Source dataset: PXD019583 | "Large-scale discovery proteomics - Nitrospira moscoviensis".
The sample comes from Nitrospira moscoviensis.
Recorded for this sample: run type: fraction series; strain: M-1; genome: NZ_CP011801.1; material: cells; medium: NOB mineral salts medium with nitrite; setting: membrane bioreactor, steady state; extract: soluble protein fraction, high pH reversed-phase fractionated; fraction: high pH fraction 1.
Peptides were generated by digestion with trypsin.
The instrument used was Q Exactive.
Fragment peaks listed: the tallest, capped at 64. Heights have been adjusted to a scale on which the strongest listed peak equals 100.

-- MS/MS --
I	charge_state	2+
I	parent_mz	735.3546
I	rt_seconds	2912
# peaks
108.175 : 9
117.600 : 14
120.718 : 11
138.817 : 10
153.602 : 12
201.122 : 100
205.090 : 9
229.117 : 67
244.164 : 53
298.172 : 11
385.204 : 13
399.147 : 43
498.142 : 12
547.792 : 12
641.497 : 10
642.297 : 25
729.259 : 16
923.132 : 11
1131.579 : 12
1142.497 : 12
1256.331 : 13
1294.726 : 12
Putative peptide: DIVGLSDQPADDPK
Match probability: 90%
Mods: none | Elemental formula: C62H100N16O25 | Explained intensity: 53% | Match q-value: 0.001 | Source protein: Stress-induced protein (NITMOv2_2080, A0A0K2GD28) | Observed mass: 1468.695 Da | Order not fixed by the main ion series: D1-I2, V3-G4, L5-Q8, P9-D12, P13-K14
Matched peaks:
m/z 201.122: a2
m/z 229.117: b2
m/z 244.164: y2
m/z 385.204: b4
m/z 642.297: y6